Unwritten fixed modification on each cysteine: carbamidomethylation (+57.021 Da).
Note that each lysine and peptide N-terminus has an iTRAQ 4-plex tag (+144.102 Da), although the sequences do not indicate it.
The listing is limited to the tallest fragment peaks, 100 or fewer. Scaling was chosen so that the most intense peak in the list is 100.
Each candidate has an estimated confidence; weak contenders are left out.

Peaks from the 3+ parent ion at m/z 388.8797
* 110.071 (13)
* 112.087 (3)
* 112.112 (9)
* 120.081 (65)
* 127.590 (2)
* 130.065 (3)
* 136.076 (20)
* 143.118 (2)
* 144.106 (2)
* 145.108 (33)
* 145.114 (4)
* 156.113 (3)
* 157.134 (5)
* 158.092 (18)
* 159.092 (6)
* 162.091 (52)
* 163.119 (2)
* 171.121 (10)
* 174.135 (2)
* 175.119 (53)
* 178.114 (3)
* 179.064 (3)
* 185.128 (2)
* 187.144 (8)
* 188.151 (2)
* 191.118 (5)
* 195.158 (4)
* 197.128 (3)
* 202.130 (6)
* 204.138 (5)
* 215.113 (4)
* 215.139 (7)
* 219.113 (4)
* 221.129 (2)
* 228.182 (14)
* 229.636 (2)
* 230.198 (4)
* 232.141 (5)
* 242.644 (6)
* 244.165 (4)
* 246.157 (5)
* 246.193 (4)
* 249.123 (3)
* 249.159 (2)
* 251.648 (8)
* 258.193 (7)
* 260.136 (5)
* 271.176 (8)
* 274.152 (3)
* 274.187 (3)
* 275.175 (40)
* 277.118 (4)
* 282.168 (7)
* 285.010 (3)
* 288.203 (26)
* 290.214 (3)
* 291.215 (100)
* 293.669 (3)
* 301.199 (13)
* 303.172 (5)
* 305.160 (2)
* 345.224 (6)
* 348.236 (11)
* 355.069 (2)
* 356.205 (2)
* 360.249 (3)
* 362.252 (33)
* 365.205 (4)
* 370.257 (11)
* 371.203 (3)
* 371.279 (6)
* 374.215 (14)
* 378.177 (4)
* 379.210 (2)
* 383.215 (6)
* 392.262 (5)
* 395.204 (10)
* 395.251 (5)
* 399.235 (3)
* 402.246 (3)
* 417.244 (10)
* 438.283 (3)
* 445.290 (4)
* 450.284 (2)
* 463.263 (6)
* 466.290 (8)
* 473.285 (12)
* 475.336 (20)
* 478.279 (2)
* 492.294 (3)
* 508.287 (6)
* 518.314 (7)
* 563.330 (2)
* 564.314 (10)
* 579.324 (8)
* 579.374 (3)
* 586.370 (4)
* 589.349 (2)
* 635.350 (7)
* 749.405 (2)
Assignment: HTFAFELR
Confidence: 99%
PTMs: only the fixed ones
Molecular formula: C52[13C]3H81N14[15N]O13
Theoretical neutral mass: 1163.6209 Da
Bonds covered: 7 of 7
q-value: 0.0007
Source protein: Mast cell carboxypeptidase A (Cpa3, P15089)
Position in protein: 373-380
Fragment assignments:
Imm-F: 120.081
y1: 175.119
intact tag: 145.108
y2: 288.203
y1-NH3: 158.092
Imm-H: 110.071
y4: 564.314
y3: 417.244
y2-NH3: 271.176
y5: 635.350
b1: 282.168
b2: 383.215
b2-H2O: 365.205
y3-H2O: 399.235
Imm-R-NH3: 112.087

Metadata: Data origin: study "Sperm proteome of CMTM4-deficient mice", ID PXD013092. Organism(s): Mus musculus. The sample: material: sperm; itraq mix: Cmtm4 knockout and wild type. Digested with trypsin. Instrument = Q Exactive.